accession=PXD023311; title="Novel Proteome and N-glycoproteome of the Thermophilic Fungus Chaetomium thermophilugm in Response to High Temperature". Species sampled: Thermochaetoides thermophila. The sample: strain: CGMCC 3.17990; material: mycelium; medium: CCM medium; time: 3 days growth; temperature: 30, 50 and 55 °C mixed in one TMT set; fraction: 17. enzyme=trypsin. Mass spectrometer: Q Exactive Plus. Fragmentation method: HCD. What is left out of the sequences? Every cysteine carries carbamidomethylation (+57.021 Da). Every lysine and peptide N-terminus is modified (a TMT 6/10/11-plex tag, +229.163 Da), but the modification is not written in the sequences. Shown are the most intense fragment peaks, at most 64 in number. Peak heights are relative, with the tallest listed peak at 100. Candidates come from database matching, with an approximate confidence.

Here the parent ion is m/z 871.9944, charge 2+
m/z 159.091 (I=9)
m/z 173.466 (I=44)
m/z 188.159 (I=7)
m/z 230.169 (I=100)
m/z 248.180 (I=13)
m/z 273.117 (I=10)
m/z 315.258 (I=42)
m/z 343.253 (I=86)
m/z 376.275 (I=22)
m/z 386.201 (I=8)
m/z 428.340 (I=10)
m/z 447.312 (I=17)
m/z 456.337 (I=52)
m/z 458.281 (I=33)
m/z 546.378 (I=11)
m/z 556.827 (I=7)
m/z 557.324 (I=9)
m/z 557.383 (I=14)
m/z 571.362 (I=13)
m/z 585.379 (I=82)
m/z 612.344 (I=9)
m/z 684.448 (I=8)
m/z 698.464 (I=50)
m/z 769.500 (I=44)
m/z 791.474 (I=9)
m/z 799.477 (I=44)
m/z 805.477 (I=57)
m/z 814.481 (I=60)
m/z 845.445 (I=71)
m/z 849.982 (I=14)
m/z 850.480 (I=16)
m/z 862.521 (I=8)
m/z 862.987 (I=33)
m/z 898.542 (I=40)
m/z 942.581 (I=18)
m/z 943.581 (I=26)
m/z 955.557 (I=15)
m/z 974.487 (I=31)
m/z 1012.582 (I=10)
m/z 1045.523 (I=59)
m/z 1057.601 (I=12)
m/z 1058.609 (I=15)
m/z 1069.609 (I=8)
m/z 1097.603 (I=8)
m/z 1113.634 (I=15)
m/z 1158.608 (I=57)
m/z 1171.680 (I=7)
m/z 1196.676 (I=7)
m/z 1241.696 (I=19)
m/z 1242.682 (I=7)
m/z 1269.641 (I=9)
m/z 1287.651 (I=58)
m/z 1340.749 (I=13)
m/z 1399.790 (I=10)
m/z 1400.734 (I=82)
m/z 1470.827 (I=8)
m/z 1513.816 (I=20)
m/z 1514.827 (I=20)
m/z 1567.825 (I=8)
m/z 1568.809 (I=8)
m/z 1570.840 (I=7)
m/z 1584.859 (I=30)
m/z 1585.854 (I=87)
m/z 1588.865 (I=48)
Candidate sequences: {"LLELAEGGTQVLRD": "99%"}
Mods: only the fixed ones; Calculated mass: 1741.9777 Da; Bonds covered: 12 of 13; Organism: Chaetomium thermophilum
Peak identities: 230.169 = whole tag, 273.117 = y2-NH3, 315.258 = a1, 343.253 = b1, 386.201 = y3-NH3, 428.340 = a2, 456.337 = b2, 557.383 = a3, 585.379 = b3, 612.344 = y5-H2O, 698.464 = b4, 769.500 = b5, 805.477 = b13^2+, 845.445 = y8, 862.987 = parent-H2O^2+, 898.542 = b6, 955.557 = b7, 974.487 = y9, 1012.582 = b8, 1045.523 = y10, 1113.634 = b9, 1158.608 = y11, 1241.696 = b10, 1269.641 = y12-H2O, 1287.651 = y12, 1340.749 = b11, 1400.734 = y13
Further peaks fit a co-eluting peptide: IDLLDAPEVVAK (2+, m/z 871.03): 376.275 = y1, 447.312 = y2, 458.281 = b2, 546.378 = y3, 571.362 = b3, 684.448 = b4, 799.477 = b5, 942.581 = y7, 1057.601 = y8